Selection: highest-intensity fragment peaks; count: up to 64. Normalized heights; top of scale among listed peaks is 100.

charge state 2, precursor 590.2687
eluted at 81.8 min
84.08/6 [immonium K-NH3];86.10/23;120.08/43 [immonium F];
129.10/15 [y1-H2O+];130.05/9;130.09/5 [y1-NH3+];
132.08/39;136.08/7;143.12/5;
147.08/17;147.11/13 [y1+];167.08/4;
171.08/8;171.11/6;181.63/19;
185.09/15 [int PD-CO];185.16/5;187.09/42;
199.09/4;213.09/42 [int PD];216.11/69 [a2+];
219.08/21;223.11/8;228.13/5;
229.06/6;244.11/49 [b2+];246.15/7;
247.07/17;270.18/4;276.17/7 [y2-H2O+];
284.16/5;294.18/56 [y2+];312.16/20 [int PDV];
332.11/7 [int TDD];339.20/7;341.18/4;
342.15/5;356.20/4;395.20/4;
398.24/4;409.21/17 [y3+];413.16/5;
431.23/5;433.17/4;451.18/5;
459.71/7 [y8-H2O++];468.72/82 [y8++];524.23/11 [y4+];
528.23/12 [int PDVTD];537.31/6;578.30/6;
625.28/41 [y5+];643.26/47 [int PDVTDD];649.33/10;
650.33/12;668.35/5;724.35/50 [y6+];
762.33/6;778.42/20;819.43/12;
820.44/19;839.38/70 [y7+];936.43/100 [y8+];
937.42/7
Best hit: GWPDVTDDFK (prob. 0.99)
Formula: C54H74N12O18
Calculated monoisotopic mass: 1178.5244 Da
Bond coverage: 8 of 9
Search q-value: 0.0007
Neutral mass: 1178.523 Da
Cleavage: one end was not made by the enzyme
Residues the ladder does not order: G1-W2

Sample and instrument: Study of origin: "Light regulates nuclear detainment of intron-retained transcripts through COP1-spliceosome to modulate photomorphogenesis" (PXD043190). The origin of the sample is Arabidopsis thaliana. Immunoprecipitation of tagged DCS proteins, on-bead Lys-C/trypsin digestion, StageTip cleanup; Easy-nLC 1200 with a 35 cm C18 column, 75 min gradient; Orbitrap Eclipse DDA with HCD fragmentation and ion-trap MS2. Experimental condition: genotype: DCS2 overexpression (YFP tag); treatment: immunoprecipitation bait DCS2 (YFP tag). The peptides result from digestion with trypsin. Fragmentation was carried out by HCD.